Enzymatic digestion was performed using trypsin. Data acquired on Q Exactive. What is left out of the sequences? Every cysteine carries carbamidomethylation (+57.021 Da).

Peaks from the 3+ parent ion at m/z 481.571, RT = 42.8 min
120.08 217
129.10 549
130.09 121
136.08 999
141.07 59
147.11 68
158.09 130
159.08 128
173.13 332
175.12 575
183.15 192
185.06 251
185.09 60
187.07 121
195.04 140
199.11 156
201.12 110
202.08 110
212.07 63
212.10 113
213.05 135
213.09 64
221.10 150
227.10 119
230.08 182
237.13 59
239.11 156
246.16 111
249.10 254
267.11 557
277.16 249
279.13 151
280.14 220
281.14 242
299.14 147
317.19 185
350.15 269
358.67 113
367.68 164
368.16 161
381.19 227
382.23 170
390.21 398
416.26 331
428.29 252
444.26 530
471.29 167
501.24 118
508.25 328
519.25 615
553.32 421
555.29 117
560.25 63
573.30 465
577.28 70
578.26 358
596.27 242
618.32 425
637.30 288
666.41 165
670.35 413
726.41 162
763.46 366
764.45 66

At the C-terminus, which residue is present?
That is arginine (R).

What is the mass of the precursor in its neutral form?
First m/z − 1.00728, then × 3: 1441.691 Da.

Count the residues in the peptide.
Residues: 13.

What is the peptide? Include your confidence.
{"DNYGETPLHVAAR": 0.99}

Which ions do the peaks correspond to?
136.08 → immonium Y
158.09 → y1-NH3
175.12 → y1
202.08 → a2
212.07 → b2-H2O
213.05 → b2-NH3
230.08 → b2
246.16 → y2
277.16 → y5++
317.19 → y3
382.23 → y7++
416.26 → y4
553.32 → y5
666.41 → y6
763.46 → y7

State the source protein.
Ankyrin repeat protein (TDE_2693, Q73J83), residues 345 to 357.